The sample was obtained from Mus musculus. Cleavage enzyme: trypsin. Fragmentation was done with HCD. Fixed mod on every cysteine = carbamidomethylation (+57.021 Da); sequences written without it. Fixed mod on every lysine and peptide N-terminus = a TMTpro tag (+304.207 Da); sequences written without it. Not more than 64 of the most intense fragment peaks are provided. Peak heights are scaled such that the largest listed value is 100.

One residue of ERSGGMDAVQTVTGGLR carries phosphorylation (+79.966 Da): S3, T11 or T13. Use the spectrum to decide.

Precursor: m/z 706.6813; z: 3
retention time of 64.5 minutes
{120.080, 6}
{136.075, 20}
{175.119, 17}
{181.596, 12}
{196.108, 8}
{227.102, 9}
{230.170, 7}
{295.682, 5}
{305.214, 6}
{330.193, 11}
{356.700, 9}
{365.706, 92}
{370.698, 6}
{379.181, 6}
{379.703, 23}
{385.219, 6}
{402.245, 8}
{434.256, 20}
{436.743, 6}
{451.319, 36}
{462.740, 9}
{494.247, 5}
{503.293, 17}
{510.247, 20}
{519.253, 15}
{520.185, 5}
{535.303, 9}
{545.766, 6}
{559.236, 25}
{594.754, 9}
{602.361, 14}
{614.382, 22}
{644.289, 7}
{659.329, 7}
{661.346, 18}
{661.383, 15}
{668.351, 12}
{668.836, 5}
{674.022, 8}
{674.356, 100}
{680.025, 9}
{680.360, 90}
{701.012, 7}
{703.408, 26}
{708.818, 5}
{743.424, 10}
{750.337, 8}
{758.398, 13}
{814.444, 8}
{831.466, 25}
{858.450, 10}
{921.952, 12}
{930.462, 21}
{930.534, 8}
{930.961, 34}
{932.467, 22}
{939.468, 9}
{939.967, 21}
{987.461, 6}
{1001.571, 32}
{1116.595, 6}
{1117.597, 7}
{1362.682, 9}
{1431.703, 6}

The modified residue is S3: ERS[Phospho]GGMDAVQTVTGGLR. With the modification on S3 there is a fit to y7 at 703.408, y8 at 831.466 and y10 at 1001.571; with it on T11 there is not. Placement on S3 fits y7 at 703.408, y8 at 831.466 and y10 at 1001.571; placement on T13 does not.

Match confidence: 99%
Identified fragments:
- 175.119: y1
- 295.682: b2(2+)
- 305.214: tag ion
- 330.193: b3-H3PO4(2+)
- 379.181: b3(2+)
- 385.219: y4-NH3
- 402.245: y4
- 434.256: b1
- 503.293: y5
- 510.247: b7-H3PO4(2+)
- 545.766: b8-H3PO4(2+)
- 559.236: b7(2+)
- 594.754: b8(2+)
- 602.361: y6
- 644.289: b9(2+)
- 659.329: b10-H3PO4(2+)
- 674.022: prec-H3PO4(3+)
- 701.012: prec-NH3(3+)
- 703.408: y7
- 814.444: y8-NH3
- 831.466: y8
- 930.534: y9
- 1001.571: y10
- 1116.595: y11
- 1117.597: y11 M+1